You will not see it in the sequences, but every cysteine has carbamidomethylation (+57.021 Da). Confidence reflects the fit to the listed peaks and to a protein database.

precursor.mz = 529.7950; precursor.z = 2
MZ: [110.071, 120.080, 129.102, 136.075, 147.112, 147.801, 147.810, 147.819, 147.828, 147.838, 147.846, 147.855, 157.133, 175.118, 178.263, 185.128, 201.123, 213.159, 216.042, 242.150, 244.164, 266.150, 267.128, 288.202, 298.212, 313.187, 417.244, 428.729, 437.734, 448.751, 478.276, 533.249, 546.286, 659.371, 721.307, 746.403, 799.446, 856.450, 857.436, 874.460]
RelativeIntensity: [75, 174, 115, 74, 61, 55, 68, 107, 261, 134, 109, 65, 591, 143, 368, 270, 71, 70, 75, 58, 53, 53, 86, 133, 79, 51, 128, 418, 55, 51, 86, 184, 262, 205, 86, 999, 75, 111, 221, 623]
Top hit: ALQSLEELR, secure
Mods: none | Elemental formula: C45H79N13O16 | Precursor mass error: -1.3 ppm | Source protein: Plectin (PLEC, A0A8I5N612) | Location: 1653-1661 | Precursor neutral mass: 1057.575 Da
Fragment matches: 157.133 [a2+], 175.118 [y1+], 185.128 [b2+], 201.123 [internal SL], 242.150 [internal LQ], 288.202 [y2+], 313.187 [b3+], 417.244 [y3+], 428.729 [y7-H2O++], 437.734 [y7++], 546.286 [y4+], 659.371 [y5+], 746.403 [y6+], 856.450 [y7-H2O+], 857.436 [y7-NH3+], 874.460 [y7+]

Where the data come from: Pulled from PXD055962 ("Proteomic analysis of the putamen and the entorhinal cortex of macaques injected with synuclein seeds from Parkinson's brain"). Sample details: organism: Papio (baboon). The protease used was trypsin. Mass spectrometer: Orbitrap Fusion Lumos. Fragmentation method: HCD.